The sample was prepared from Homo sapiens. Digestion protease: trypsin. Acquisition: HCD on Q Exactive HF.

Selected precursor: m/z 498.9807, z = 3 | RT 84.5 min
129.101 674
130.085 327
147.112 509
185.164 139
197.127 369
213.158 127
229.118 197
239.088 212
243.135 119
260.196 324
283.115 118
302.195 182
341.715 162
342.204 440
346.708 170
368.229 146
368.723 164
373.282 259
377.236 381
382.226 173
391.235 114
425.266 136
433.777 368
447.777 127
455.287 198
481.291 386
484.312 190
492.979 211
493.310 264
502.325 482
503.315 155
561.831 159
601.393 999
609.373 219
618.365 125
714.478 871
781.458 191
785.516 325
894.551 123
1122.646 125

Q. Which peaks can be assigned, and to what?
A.
129.10	y1-H2O
130.09	y1-NH3
147.11	y1
197.13	a2
229.12	internal-VE
243.14	internal-EL
260.20	y2
342.20	internal-LVE
346.71	b6-H2O²⁺
373.28	y3
382.23	b7-H2O²⁺
391.24	b7²⁺
447.78	b8²⁺
455.29	internal-LVEL
484.31	y4-H2O
492.98	precursor-H2O³⁺
493.31	precursor-NH3³⁺
502.33	y4
561.83	b10²⁺
601.39	y5
609.37	b5
618.37	b11²⁺
714.48	y6
781.46	b7
785.52	y7
894.55	b8
1122.65	b10

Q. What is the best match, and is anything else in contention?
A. [Gln->pyro-Glu]-QIKKQTALVELLK [confident]

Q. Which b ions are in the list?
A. b5, b7, b8, b10 and b11.

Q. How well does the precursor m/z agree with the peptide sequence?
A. Theory gives m/z 498.9800; the error is then +1.4 ppm.

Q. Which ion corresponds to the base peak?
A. Ion: y5. m/z: 601.393. Corresponds to the last 5 residues (VELLK), charge 1+.

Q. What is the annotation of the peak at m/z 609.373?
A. Peak at m/z 609.373, assigned b5: the first 5 residues (QIKKQ), charge 1+.